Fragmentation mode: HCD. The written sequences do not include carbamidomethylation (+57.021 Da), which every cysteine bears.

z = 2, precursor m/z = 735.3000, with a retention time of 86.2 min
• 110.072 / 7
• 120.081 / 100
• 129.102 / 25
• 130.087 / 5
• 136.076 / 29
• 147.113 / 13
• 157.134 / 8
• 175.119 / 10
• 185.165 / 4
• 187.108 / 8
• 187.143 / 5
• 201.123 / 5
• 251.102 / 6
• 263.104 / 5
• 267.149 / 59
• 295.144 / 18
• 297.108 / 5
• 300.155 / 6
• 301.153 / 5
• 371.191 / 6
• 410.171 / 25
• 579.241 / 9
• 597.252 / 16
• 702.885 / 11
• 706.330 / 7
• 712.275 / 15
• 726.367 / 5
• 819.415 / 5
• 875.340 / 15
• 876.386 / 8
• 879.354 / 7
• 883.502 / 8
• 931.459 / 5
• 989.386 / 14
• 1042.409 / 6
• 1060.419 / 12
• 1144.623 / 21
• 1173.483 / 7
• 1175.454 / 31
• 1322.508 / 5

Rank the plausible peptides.
1) FFDANYDGKDYN[+0.9840], 0.99

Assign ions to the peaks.
ion	m/z
F immonium	120.081
Y immonium	136.076
FD internal	263.104
a2	267.149
b2	295.144
y2	297.108
b3	410.171
y5-H2O	579.241
y5	597.252
y6	712.275
y7	875.340
y8	989.386
y9-H2O	1042.409
y9	1060.419
b10	1173.483
y10	1175.454
y11	1322.508

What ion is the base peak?
The annotation at m/z 120.081 is F immonium, which stands for the immonium ion of phenylalanine.